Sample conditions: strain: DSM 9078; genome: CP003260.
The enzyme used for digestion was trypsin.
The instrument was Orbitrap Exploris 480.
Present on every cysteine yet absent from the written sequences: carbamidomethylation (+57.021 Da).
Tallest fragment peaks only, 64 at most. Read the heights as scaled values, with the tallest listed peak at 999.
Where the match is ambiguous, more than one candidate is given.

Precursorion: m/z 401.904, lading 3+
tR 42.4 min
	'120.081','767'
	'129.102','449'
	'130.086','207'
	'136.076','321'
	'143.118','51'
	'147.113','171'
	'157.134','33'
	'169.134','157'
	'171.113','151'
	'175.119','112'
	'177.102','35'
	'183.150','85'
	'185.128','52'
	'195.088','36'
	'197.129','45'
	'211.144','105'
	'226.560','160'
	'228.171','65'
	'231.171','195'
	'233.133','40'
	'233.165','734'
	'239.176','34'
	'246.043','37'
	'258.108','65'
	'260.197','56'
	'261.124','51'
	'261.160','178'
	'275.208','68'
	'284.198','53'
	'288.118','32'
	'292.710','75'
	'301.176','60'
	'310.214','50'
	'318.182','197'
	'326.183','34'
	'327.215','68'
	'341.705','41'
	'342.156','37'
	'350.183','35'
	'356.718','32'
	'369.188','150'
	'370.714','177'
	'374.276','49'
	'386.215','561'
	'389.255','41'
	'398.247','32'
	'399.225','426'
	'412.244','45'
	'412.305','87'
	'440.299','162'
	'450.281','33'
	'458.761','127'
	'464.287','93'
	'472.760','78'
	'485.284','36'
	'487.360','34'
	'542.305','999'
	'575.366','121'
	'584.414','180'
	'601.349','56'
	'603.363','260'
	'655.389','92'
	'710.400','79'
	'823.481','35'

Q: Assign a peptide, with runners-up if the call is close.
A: RLGLYHGFLK
Posterior probability: 0.99
Not ruled out: n/a

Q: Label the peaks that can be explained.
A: [(120.081, "immonium F"), (129.102, "y1-H2O+"), (130.086, "y1-NH3+"), (136.076, "immonium Y"), (147.113, "y1+"), (260.197, "y2+"), (284.198, "LGL internal"), (301.176, "y5++"), (327.215, "b3+"), (342.156, "HGF internal"), (370.714, "b6++"), (389.255, "y3-H2O+"), (399.225, "b7++"), (412.305, "a4+"), (440.299, "b4+"), (464.287, "y4+"), (472.760, "b8++"), (575.366, "a5+"), (601.349, "y5+"), (603.363, "b5+")]
Another precursor seems to contribute: FIGVPGGR [z=2] - y1+ 175.119, b2+ 261.160, b3+ 318.182, y4+ 386.215, y5+ 485.284, y6+ 542.305, y7+ 655.389